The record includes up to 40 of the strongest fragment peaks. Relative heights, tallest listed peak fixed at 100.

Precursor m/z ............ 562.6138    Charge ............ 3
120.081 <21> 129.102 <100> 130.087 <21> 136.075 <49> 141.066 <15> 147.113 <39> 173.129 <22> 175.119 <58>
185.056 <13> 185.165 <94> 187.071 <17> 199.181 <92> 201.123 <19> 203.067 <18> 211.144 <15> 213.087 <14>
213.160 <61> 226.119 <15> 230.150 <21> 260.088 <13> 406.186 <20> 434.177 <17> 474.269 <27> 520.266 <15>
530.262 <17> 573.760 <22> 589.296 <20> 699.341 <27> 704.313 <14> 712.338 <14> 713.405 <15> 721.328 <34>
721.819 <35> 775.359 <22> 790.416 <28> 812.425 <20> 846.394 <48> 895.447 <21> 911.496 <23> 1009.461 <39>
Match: LIQGQHYAADDVAER [99%]
PTMs: none | Precursor error: +1.6 ppm | Bond coverage: 8 of 14 | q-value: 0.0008 | Species: Caenorhabditis elegans | Neutral mass: 1684.820 Da
Peak identities: 175.119 y1, 474.269 y4, 589.296 y5, 704.313 y6, 775.359 y7, 846.394 y8, 1009.461 y9, 573.760 y10^2, 721.328 y13-H2O^2, 721.819 y13-NH3^2, 199.181 a2, 136.075 Y immonium

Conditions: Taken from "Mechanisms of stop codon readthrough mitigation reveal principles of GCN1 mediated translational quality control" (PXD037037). The study covers Caenorhabditis elegans and Homo sapiens. The proteins were cleaved with trypsin. Peptides were fragmented with HCD and the spectra were recorded on Q Exactive HF.